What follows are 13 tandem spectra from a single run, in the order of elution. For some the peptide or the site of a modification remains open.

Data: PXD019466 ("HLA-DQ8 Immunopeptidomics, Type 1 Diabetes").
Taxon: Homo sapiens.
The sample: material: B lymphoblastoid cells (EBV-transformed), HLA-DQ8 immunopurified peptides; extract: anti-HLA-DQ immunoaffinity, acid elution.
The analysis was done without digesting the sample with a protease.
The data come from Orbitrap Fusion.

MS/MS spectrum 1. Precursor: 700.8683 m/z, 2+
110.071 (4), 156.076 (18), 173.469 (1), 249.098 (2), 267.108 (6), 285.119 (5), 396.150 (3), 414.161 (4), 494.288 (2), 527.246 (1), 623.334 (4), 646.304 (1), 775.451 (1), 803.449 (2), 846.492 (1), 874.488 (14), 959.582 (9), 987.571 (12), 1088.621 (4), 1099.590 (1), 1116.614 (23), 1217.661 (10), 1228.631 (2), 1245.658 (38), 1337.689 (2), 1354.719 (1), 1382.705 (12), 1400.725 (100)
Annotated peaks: 156.08 (y1); 285.12 (y2); 414.16 (y3); 527.25 (y4); 803.45 (b7); 874.49 (b8); 987.57 (b9); 494.29 (b9 2+); 1116.61 (b10); 1245.66 (b11); 623.33 (b11 2+); 267.11 (y2-H2O); 396.15 (y3-H2O); 1099.59 (b10-NH3); 1228.63 (b11-NH3); 775.45 (a7); 846.49 (a8); 959.58 (a9); 1088.62 (a10); 1217.66 (a11); 1400.73 (prec); 110.07 (immonium H)
Candidates:
1. KGARYNLAIEEH | good
Calculated mass: 1399.7208 Da

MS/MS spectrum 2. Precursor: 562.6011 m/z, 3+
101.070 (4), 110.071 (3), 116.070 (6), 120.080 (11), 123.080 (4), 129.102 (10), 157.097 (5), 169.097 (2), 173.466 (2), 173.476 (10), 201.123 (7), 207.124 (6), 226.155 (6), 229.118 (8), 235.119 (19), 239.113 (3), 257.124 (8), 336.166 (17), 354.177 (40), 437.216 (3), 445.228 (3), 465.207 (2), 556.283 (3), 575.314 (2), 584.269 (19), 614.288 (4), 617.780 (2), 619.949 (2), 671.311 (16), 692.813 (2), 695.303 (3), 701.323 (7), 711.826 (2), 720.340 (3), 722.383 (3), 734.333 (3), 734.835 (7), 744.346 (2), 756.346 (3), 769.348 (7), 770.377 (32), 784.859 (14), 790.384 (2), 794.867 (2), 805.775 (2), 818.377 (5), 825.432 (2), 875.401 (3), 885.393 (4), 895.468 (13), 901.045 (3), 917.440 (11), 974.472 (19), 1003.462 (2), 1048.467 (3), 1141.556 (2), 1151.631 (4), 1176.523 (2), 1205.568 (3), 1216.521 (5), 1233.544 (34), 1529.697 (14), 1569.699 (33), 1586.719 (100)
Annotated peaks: 257.12 (y2); 354.18 (y3); 584.27 (y5); 769.35 (y7); 701.32 (y12 2+); 1529.70 (y13); 1586.72 (y14); 157.10 (b2); 556.28 (b5); 770.38 (b7); 917.44 (b8); 974.47 (b9); 239.11 (y2-H2O); 336.17 (y3-H2O); 465.21 (y4-H2O); 695.30 (y6-NH3); 692.81 (y12-NH3 2+); 756.35 (y13-H2O 2+); 1569.70 (y14-NH3); 784.86 (y14-H2O 2+); 129.10 (a2); 207.12 (internal PH-CO); 235.12 (internal PH); 101.07 (immonium Q); 110.07 (immonium H); 120.08 (immonium F)
Candidates:
1. VGQDRVDFGQTEPHT | firm
Calculated mass: 1684.7805 Da

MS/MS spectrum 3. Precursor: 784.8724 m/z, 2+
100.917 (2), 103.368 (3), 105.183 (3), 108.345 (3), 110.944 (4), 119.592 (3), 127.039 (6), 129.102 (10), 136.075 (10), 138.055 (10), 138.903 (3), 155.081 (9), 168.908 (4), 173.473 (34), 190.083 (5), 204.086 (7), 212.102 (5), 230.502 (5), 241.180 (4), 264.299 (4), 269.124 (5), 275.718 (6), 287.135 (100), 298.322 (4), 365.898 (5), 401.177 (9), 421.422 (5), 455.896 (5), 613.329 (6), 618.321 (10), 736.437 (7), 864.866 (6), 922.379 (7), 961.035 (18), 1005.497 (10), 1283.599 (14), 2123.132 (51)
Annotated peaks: 190.08 (y2); 287.14 (y3); 401.18 (y4); 613.33 (b7); 1005.50 (b11); 269.12 (y3-H2O); 136.08 (immonium Y)
Candidates:
1. AKAAEAAASAYYNPGN | good
Calculated mass: 1567.7267 Da

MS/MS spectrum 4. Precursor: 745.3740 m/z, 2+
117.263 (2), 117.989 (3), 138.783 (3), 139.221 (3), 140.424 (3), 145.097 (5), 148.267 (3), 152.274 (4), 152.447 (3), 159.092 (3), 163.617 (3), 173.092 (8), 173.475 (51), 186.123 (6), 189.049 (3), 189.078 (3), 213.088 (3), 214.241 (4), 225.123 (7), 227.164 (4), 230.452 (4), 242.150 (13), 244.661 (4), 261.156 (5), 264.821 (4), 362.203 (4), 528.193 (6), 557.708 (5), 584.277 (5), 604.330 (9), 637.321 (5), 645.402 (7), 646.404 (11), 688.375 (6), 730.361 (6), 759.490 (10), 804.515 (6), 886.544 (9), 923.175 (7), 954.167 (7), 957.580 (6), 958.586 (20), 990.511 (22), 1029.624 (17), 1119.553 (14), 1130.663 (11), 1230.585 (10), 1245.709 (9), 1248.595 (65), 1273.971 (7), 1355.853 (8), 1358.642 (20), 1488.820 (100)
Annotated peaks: 261.16 (y3); 362.20 (y4); 604.33 (y6); 990.51 (y10); 1119.55 (y11); 1248.60 (y12); 242.15 (b2); 186.12 (y2-H2O); 1230.59 (y12-H2O); 1358.64 (y13-H2O); 225.12 (b2-NH3)
Candidates:
1. IQEEGTEVELTGKG | good
Calculated mass: 1488.7308 Da

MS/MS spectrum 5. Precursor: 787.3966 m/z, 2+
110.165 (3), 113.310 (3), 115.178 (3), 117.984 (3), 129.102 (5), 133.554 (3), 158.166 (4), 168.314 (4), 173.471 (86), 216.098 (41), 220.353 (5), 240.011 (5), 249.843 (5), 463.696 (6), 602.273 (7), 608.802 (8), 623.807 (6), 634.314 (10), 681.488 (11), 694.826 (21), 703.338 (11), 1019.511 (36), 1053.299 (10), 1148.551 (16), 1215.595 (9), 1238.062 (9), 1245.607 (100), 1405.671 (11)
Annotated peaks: 634.31 (y6); 1019.51 (y11); 1148.55 (y12); 1245.61 (y13); 216.10 (b2)
Candidates:
1. SQLPEGASAVGESSVR | good
Calculated mass: 1572.7744 Da

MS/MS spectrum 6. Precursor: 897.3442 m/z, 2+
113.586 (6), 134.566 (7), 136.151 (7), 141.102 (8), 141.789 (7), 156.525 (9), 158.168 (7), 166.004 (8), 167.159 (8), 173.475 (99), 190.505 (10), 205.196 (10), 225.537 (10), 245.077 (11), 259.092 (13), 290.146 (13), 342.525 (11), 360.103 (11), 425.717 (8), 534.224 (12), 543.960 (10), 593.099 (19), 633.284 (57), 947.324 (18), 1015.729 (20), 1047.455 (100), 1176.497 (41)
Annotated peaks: 290.15 (y2); 633.28 (y5); 1047.46 (y9); 1176.50 (y10); 245.08 (b2); 360.10 (b3); 259.09 (internal EE)
Candidates:
1. DEDEEEGEEVVEDRD | firm
Calculated mass: 1792.6759 Da

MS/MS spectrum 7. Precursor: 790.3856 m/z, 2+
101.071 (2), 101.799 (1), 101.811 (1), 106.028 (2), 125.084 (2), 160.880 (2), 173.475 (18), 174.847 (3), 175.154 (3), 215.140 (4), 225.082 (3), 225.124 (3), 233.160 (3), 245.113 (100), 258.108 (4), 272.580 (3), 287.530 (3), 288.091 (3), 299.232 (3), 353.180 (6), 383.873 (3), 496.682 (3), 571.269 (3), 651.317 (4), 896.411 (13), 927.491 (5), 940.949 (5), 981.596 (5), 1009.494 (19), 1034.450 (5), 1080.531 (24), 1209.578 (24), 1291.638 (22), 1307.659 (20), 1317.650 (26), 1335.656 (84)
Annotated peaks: 245.11 (y2); 896.41 (y8); 1009.49 (y9); 1080.53 (y10); 1209.58 (y11); 571.27 (b5); 927.49 (b8); 1335.66 (b12); 225.12 (b2-H2O); 353.18 (b3-H2O); 1317.65 (b12-H2O); 215.14 (a2); 1307.66 (a12); 258.11 (internal QE); 101.07 (immonium Q)
Candidates:
1. EIQEALSRSYGTPE | good
Calculated mass: 1578.7526 Da

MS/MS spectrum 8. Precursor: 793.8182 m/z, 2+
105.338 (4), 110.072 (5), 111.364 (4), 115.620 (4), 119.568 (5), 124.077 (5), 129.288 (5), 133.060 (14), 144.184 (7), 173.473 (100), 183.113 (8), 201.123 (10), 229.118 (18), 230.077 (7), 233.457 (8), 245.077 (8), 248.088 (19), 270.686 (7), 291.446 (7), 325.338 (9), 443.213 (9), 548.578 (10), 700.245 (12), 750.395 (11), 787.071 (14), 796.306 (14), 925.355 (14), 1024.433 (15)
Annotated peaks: 133.06 (y1); 248.09 (y2); 229.12 (b2); 925.36 (b8); 1024.43 (b9); 230.08 (y2-H2O); 201.12 (a2); 110.07 (immonium H)
Candidates:
1. LDEDEDAHVWEDN | good
Calculated mass: 1585.6169 Da

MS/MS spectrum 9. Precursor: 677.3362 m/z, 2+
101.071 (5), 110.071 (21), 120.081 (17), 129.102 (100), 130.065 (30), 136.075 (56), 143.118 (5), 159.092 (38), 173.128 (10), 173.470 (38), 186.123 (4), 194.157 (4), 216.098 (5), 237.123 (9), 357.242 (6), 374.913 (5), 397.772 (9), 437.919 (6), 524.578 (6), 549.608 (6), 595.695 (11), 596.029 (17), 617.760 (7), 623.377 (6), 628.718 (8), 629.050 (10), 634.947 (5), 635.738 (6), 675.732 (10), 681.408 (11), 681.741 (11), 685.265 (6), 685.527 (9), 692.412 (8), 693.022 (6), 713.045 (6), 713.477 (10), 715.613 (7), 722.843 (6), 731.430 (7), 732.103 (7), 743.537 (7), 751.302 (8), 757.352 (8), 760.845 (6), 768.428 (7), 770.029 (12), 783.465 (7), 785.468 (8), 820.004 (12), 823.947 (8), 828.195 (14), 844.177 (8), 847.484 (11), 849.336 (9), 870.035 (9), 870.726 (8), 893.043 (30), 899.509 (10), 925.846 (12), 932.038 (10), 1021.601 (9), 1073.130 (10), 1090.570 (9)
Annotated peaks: none made
Candidates: unknown

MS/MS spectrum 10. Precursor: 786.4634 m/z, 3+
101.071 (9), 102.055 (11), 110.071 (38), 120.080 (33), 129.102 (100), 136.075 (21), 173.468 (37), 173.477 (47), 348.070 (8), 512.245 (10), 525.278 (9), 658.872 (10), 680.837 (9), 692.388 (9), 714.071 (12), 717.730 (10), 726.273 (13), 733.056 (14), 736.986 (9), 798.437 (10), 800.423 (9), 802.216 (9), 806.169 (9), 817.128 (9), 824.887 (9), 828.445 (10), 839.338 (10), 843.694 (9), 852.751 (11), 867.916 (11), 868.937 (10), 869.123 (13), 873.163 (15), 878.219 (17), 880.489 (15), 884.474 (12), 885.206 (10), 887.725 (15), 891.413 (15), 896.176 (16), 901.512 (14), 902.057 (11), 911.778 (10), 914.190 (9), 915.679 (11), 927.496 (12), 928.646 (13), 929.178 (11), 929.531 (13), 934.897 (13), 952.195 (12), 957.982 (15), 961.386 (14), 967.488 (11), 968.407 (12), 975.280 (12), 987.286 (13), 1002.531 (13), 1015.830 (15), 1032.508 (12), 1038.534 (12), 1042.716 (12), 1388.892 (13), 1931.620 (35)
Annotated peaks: none made
Candidates: unidentified

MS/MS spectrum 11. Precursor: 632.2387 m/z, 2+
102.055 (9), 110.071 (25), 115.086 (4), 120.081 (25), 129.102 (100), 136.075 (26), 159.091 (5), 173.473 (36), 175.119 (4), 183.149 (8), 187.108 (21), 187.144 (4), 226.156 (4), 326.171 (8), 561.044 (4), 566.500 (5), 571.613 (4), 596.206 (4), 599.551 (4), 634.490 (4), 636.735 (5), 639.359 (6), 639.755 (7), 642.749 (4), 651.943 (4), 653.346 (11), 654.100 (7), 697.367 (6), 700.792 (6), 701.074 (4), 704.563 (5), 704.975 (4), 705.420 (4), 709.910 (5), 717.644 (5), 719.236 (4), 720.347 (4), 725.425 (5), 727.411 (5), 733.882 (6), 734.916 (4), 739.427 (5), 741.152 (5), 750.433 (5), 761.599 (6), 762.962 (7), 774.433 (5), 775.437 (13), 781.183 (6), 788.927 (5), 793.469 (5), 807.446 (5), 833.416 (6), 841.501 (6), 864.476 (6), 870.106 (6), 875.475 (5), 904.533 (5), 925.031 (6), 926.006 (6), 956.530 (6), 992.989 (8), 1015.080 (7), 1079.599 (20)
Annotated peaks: none made
Candidates: no reliable match

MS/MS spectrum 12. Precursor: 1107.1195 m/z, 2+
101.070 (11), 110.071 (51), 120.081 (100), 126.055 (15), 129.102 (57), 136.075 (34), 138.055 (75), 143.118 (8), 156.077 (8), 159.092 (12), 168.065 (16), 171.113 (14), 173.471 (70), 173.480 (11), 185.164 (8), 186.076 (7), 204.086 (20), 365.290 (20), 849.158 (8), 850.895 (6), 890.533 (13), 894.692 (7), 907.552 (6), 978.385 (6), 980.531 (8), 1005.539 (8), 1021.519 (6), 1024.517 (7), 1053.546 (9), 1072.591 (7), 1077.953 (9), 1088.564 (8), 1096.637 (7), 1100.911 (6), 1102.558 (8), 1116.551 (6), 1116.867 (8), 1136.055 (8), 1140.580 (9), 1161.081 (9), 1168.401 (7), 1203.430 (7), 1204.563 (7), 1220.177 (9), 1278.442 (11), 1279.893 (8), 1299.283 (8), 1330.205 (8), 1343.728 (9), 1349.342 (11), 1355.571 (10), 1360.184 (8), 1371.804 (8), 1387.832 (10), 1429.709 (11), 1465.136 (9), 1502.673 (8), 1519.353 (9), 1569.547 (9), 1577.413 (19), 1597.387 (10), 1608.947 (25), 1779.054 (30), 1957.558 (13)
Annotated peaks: none made
Candidates: unassigned

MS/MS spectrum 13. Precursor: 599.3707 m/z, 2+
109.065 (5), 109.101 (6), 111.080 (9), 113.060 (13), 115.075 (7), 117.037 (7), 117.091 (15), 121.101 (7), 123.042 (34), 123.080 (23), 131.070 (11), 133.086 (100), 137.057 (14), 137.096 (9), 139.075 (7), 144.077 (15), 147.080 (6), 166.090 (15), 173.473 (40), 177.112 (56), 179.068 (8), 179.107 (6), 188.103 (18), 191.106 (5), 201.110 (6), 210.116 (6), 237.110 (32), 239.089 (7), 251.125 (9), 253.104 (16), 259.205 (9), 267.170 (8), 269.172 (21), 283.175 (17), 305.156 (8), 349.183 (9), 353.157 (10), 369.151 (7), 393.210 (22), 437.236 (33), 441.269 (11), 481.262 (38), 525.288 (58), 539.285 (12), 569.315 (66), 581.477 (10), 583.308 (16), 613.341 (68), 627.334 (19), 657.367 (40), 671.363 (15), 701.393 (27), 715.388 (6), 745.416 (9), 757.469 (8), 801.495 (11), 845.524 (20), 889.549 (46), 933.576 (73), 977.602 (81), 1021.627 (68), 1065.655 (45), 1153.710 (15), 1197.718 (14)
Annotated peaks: none made
Candidates: not identified